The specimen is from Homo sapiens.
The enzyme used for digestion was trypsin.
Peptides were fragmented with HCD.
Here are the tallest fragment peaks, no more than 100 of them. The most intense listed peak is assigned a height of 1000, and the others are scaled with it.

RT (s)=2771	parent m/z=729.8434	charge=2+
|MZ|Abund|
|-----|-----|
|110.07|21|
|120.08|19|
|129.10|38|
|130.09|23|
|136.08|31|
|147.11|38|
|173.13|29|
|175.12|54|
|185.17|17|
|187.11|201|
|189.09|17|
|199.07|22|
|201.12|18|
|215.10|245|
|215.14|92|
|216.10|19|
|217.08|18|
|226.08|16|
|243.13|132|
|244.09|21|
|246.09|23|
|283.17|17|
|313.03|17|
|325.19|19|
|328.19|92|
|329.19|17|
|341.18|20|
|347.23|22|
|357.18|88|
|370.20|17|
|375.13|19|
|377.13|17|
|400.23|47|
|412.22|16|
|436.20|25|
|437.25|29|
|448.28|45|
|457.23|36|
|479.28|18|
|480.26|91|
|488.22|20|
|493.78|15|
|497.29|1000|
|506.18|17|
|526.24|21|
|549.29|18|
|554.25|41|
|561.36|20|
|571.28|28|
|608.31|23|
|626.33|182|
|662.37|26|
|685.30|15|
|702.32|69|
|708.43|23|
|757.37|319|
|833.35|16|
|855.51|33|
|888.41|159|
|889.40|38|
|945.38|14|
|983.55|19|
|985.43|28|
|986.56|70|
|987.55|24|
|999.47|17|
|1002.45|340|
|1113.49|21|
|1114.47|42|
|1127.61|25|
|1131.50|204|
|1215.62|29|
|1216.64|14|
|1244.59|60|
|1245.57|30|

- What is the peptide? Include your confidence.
  DVLENMMEPPQR, 99%

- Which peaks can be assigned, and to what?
  175.12 (y1), 187.11 (a2), 215.10 (b2), 215.14 (LE-CO internal), 226.08 (EN-H2O internal), 243.13 (LE internal), 244.09 (EN internal), 246.09 (NM internal), 328.19 (b3), 357.18 (LEN internal), 375.13 (ENM internal), 377.13 (NMM internal), 400.23 (y3), 457.23 (b4), 479.28 (y4-H2O), 480.26 (y4-NH3), 488.22 (LENM internal), 497.29 (y4), 506.18 (ENMM internal), 554.25 (b5-NH3), 571.28 (b5), 608.31 (y5-H2O), 626.33 (y5), 702.32 (b6), 757.37 (y6), 833.35 (b7), 888.41 (y7), 945.38 (b8-NH3), 985.43 (y8-NH3), 1002.45 (y8), 1113.49 (y9-H2O), 1114.47 (y9-NH3), 1131.50 (y9), 1244.59 (y10)

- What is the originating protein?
  GATOR1 complex protein DEPDC5 (DEPDC5, O75140), residues 556 to 567.

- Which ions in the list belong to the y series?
  y1, y3, y4, y5, y6, y7, y8, y9 and y10.

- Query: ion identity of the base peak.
  m/z 497.29 is labelled y4, which refers to the last 4 residues (PPQR), charge 1+.

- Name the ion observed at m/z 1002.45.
  Identity of m/z 1002.45: y8 - the last 8 residues (NMMEPPQR), charge 1+.